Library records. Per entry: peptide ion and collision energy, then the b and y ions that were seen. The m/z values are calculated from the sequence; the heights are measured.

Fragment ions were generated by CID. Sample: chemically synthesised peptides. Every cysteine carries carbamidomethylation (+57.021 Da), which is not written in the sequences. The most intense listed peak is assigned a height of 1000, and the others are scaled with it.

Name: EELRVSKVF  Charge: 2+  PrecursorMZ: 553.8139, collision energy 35
(166.0863 98) <y1>
(259.0925 29) <b2>
(265.1547 161) <y2>
(290.1787 3) <y5²⁺>
(314.1767 11) <b5²⁺>
(368.2292 10) <y6²⁺>
(372.1765 13) <b3>
(393.2496 60) <y3>
(421.7402 70) <b7²⁺>
(424.7713 419) <y7²⁺>
(471.2744 1000) <b8²⁺>
(480.2816 195) <y4>
(489.2926 89) <y8²⁺>
(528.2776 72) <b4>
(579.3501 37) <y5>
(627.3461 49) <b5>
(714.3781 75) <b6>
(735.4512 25) <y6>
(842.4730 444) <b7>
(848.5353 40) <y7>
(941.5414 122) <b8>
(977.5778 3) <y8>

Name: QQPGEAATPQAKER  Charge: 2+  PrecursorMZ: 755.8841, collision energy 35
(257.1244 30) <b2>
(304.1616 16) <y2>
(411.1987 10) <b4>
(432.2565 18) <y3>
(486.2671 23) <y9²⁺>
(503.2936 13) <y4>
(540.2413 15) <b5>
(550.7884 2) <y10²⁺>
(579.2991 9) <y11²⁺>
(611.2784 18) <b6>
(627.8255 1000) <y12²⁺>
(631.3522 11) <y5>
(682.3155 54) <b7>
(691.8548 41) <y13²⁺>
(728.4050 257) <y6>
(783.3632 36) <b8>
(829.4526 92) <y7>
(880.4159 1) <b9>
(900.4897 117) <y8>
(971.5269 131) <y9>
(1079.5116 8) <b11>
(1100.5695 7) <y10>
(1157.5909 11) <y11>
(1207.6066 7) <b12>
(1254.6437 291) <y12>
(1336.6492 32) <b13>

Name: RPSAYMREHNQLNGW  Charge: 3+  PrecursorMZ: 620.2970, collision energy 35
(205.0972 63) <y1>
(254.1611 14) <b2>
(262.1186 95) <y2>
(288.1505 2) <b5²⁺>
(341.1932 74) <b3>
(376.1616 51) <y3>
(412.2303 5) <b4>
(489.2456 52) <y4>
(496.2426 144) <b8²⁺>
(499.2279 3) <y8²⁺>
(564.7720 408) <b9²⁺>
(575.2936 12) <b5>
(577.2785 13) <y9²⁺>
(621.7935 53) <b10²⁺>
(642.7988 4) <y10²⁺>
(685.8228 728) <b11²⁺>
(706.3341 16) <b6>
(724.3304 6) <y11²⁺>
(731.3471 42) <y6>
(742.3648 928) <b12²⁺>
(759.8489 6) <y12²⁺>
(799.3862 1000) <b13²⁺>
(803.3650 80) <y13²⁺>
(827.8970 931) <b14²⁺>
(851.8914 39) <y14²⁺>
(862.4352 10) <b7>
(868.4060 12) <y7>
(991.4778 3) <b8>
(997.4486 5) <y8>
(1153.5497 1) <y9>
(1242.5796 1) <b10>
(1284.5902 1) <y10>
(1370.6382 1) <b11>

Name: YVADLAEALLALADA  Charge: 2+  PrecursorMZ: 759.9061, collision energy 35
(263.1390 37) <b2>
(276.1190 164) <y3>
(334.1761 34) <b3>
(389.2031 354) <y4>
(449.2031 68) <b4>
(460.2402 418) <y5>
(562.2871 395) <b5>
(573.3243 558) <y6>
(633.3243 296) <b6>
(686.4083 298) <y7>
(762.3668 11) <b7>
(833.4039 325) <b8>
(886.4880 200) <y9>
(946.4880 957) <b9>
(957.5251 292) <y10>
(1059.5721 898) <b10>
(1070.6093 45) <y11>
(1130.6093 1000) <b11>
(1185.6361 73) <y12>
(1243.6932 995) <b12>
(1256.6732 11) <y13>
(1314.7303 316) <b13>
(1355.7417 2) <y14>

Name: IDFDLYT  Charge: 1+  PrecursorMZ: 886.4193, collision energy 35
(283.1288 10) <y2>
(376.1867 38) <b3>
(396.2129 5) <y3>
(491.2137 639) <b4>
(511.2399 32) <y4>
(604.2977 348) <b5>
(658.3083 116) <y5>
(767.3610 1000) <b6>
(773.3352 53) <y6>

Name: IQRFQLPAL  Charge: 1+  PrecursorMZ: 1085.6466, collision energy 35
(398.2510 122) <b3>
(413.2758 25) <y4>
(541.3344 8) <y5>
(545.3195 58) <b4>
(673.3780 172) <b5>
(786.4621 238) <b6>
(844.5040 77) <y7>
(883.5148 24) <b7>
(954.5519 206) <b8>
(972.5625 1000) <y8>

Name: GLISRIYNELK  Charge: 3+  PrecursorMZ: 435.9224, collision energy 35
(130.6021 1) <y2²⁺>
(147.1128 1) <y1>
(171.1128 63) <b2>
(195.1234 1) <y3²⁺>
(252.1448 1) <y4²⁺>
(260.1969 7) <y2>
(264.1686 5) <b5²⁺>
(284.1969 20) <b3>
(320.7107 14) <b6²⁺>
(333.6765 6) <y5²⁺>
(371.2289 3) <b4>
(389.2395 1) <y3>
(390.2185 2) <y6²⁺>
(402.2423 6) <b7²⁺>
(459.2638 1) <b8²⁺>
(468.2691 15) <y7²⁺>
(503.2824 11) <y4>
(511.7851 222) <y8²⁺>
(523.7851 7) <b9²⁺>
(527.3300 9) <b5>
(568.3271 1000) <y9²⁺>
(624.8691 1) <y10²⁺>
(640.4141 3) <b6>
(666.3457 20) <y5>
(779.4298 2) <y6>
(917.5203 1) <b8>
(1046.5629 1) <b9>

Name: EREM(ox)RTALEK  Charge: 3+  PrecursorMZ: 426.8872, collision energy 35
(147.1128 141) <y1>
(195.1234 9) <y3²⁺>
(208.1004 2) <b3²⁺>
(276.1554 29) <y2>
(286.1510 24) <b2>
(359.6687 26) <b5²⁺>
(389.2395 13) <y3>
(410.1925 21) <b6²⁺>
(415.1936 441) <b3>
(432.7340 32) <y7²⁺>
(445.7111 40) <b7²⁺>
(460.2766 26) <y4>
(497.2553 17) <y8²⁺>
(502.2531 260) <b8²⁺>
(561.3243 27) <y5>
(562.2290 19) <b4>
(566.7744 1000) <b9²⁺>
(718.3301 32) <b5>

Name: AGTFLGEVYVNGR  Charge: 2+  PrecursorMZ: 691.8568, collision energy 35
(230.1135 62) <b3>
(232.1404 36) <y2>
(346.1833 243) <y3>
(354.1954 10) <y6²⁺>
(377.1819 37) <b4>
(445.2518 400) <y4>
(447.2274 165) <y8²⁺>
(490.2660 335) <b5>
(547.2875 238) <b6>
(577.3036 330) <y10²⁺>
(608.3151 620) <y5>
(656.3383 221) <y12²⁺>
(676.3301 419) <b7>
(707.3835 242) <y6>
(775.3985 278) <b8>
(836.4261 309) <y7>
(893.4476 1000) <y8>
(938.4618 335) <b9>
(1006.5316 301) <y9>
(1037.5303 150) <b10>
(1151.5731 41) <b11>
(1153.6000 29) <y10>
(1208.5946 59) <b12>
(1254.6477 123) <y11>